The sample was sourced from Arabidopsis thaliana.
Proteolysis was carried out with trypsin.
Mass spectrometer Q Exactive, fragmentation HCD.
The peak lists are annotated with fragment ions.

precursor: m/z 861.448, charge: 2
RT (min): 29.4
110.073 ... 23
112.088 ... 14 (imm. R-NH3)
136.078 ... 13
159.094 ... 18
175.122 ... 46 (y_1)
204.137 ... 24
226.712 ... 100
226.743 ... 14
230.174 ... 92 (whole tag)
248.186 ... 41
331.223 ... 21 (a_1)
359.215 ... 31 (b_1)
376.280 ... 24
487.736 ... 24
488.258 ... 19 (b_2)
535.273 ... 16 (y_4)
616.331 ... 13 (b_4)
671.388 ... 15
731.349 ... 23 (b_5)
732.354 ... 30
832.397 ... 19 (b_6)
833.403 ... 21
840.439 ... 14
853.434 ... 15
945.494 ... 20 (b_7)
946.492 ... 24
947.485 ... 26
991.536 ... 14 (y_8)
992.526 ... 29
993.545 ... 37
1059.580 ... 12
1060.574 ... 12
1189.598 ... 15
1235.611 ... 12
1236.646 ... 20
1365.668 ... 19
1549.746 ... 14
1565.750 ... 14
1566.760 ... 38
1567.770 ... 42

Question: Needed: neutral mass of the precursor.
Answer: 1720.881 Da, found by subtracting 1.00728 from the m/z and multiplying the difference by 2.

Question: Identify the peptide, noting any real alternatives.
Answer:
  (tmt)-EEGADTLIEQMTR | 99%

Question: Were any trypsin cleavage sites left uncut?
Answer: Zero.

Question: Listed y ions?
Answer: y1, y4 and y8.